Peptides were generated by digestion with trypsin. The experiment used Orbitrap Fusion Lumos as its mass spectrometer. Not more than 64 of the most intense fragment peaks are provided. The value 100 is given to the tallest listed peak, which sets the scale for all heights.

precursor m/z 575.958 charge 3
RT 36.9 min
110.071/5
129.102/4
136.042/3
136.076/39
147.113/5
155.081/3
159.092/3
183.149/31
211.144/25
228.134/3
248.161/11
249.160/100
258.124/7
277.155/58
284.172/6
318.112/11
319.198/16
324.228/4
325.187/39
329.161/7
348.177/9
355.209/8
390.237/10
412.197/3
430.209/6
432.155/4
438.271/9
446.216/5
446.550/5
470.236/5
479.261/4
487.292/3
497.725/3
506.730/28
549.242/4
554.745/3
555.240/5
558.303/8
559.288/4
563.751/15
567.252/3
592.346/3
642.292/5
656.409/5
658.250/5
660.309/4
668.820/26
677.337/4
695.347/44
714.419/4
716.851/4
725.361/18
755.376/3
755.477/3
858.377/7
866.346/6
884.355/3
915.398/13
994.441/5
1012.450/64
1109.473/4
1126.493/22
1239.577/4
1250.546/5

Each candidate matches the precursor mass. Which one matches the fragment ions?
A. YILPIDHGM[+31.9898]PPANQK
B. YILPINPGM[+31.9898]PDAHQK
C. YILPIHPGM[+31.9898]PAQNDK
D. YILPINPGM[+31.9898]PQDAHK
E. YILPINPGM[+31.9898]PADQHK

Chosen: D (YILPINPGM[+31.9898]PQDAHK).

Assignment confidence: good, 90%
Marked peaks:
y1: 147.113
y2: 284.172
y3: 355.209
y4: 470.236
y6: 695.347
y6++: 348.177
y7: 858.377
y8: 915.398
y9: 1012.450
y9++: 506.730
y10: 1126.493
y10++: 563.751
y11: 1239.577
y12++: 668.820
y12+++: 446.216
y13++: 725.361
b2: 277.155
b3: 390.237
b4: 487.292
b6: 714.419
y1-H2O: 129.102
y6-H2O: 677.337
y9-H2O: 994.441
y9-H2O++: 497.725
y10-NH3: 1109.473
y10-H2O++: 554.745
y10-NH3++: 555.240
y12-NH3++: 660.309
y13-NH3++: 716.851
a2: 249.160
internal PG: 155.081
internal LP-CO: 183.149
internal LP: 211.144
internal IN: 228.134
internal PGM[+31.9898]: 318.112
internal ILP: 324.228
internal PIN: 325.187
internal NPGM[+31.9898]: 432.155
internal LPIN: 438.271
internal PINPG: 479.261
internal PQDAH: 549.242
internal PINPGM[+31.9898]: 642.292
internal PGM[+31.9898]PQD: 658.250
immonium H: 110.071
immonium Y: 136.076
y12+++ isotope: 446.550